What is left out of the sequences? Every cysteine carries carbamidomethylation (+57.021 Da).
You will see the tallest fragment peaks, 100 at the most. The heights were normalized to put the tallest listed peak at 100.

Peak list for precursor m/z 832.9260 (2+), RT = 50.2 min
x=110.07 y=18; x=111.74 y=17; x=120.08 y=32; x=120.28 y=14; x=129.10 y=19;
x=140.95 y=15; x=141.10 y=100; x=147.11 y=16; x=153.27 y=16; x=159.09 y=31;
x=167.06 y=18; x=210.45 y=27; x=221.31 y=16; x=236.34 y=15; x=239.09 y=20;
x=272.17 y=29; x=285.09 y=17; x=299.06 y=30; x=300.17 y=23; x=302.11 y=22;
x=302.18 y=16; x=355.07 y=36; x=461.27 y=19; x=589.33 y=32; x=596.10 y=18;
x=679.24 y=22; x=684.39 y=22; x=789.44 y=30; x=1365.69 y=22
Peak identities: 589.33 -> y6, 159.09 -> immonium W, 789.44 -> y8, 272.17 -> a2, 300.17 -> b2, 1365.69 -> y14, 461.27 -> y5, 129.10 -> y1-H2O, 147.11 -> y1
Rank 1: IWDSTSSVTVQGGSLK, very likely
Modifications: none | Precursor mass error: -2.6 ppm | Backbone bonds with an ion: 5 of 15 | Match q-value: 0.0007 | Precursor neutral mass: 1663.837 Da

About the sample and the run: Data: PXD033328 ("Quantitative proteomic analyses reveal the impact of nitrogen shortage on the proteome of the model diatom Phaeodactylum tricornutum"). Biological source: Phaeodactylum tricornutum. 20 µg protein stacked in NuPAGE gel, in-gel trypsin digestion, tip-based strong cation exchange into 4 fractions, C18 desalting; nanoLC (Reprosil C18, 140 min gradient) on Q Exactive HF, data-dependent MS/MS. Conditions of this sample: strain: Pt1 CCMP2561; material: cells; time: 7 days. The peptides result from digestion with trypsin. Acquisition details: instrument Q Exactive HF, fragmentation HCD.